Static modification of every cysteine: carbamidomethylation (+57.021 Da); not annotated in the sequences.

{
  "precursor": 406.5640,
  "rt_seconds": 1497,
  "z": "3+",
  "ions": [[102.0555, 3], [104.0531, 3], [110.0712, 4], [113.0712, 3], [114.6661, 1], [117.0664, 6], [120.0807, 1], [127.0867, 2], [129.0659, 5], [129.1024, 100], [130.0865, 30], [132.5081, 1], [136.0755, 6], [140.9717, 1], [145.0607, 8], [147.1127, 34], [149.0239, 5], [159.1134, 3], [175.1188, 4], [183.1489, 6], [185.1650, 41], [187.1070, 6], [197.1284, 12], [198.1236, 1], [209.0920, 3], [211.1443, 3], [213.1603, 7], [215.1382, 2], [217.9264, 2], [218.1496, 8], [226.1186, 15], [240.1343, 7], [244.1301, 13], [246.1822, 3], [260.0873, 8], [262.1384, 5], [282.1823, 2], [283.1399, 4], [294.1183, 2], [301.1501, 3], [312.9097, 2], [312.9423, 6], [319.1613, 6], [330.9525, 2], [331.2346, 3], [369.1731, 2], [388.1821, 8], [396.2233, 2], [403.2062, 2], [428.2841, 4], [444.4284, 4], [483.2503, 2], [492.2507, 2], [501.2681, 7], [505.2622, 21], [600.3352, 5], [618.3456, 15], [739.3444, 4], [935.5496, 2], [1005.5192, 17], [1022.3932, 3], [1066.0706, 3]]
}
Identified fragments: 117.0664 internal SG-CO, 129.1024 y1-H2O, 130.0865 y1-NH3, 145.0607 internal SG, 147.1127 y1, 159.1134 internal VS-CO, 185.1650 a2, 187.1070 internal VS, 213.1603 b2, 244.1301 y2-H2O, 260.0873 internal SGD, 262.1384 y2, 282.1823 b3-H2O, 301.1501 y3-H2O, 319.1613 y3, 388.1821 y4-H2O, 428.2841 internal KIVS, 505.2622 y5, 600.3352 b6, 618.3456 y6, 1005.5192 y10
Best hit: IVSGDKIVSGDK - low; alternatively LVSGDKIVSGDK - low
Leucine and isoleucine cannot be told apart here.
Observed mass: 1216.670 Da

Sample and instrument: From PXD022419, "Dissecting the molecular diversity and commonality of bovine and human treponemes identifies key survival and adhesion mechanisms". Digested with trypsin. The mass spectrometer used for acquisition was Q Exactive.